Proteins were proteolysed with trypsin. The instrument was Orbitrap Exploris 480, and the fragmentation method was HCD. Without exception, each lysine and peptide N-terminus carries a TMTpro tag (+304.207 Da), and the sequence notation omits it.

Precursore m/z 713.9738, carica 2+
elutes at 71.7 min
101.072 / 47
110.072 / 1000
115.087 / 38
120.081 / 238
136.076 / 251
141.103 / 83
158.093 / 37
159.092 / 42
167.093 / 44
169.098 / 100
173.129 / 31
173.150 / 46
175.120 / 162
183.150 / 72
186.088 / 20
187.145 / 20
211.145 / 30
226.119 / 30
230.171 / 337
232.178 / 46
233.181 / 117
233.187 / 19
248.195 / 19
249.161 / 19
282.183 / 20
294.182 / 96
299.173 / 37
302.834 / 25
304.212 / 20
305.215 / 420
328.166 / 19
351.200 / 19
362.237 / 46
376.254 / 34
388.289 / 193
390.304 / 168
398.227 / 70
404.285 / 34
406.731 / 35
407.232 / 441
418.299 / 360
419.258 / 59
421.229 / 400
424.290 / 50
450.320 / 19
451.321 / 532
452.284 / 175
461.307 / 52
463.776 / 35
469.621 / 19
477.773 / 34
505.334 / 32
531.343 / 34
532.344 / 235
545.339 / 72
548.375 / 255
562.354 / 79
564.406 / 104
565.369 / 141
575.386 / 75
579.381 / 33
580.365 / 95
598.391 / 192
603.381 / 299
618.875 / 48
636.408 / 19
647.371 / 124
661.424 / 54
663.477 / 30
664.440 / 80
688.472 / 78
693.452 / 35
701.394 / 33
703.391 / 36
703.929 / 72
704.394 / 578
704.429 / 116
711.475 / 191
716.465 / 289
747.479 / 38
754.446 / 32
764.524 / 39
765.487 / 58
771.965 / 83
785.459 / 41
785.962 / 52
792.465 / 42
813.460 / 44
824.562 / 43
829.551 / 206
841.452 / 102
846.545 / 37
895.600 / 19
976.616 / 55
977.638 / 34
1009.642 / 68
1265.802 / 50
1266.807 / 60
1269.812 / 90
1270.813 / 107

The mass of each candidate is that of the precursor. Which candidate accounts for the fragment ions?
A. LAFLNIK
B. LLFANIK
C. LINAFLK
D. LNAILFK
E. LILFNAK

Candidate D.

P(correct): 99%
Peak identities: {"120.081": "imm. F", "299.173": "int. NAI", "305.215": "intact tag", "390.304": "a1", "418.299": "b1", "451.321": "y1", "532.344": "b2", "575.386": "a3", "598.391": "y2", "603.381": "b3", "688.472": "a4", "711.475": "y3", "716.465": "b4", "824.562": "y4", "829.551": "b5", "895.600": "y5", "976.616": "b6", "1009.642": "y6"}
Probable co-eluting peptide: FLVTVIK, 2+, precursor 714.48. Ions: y2 564.406, b2 565.369, y3 663.477, b3 664.440, y4 764.524, b4 765.487, b6 977.638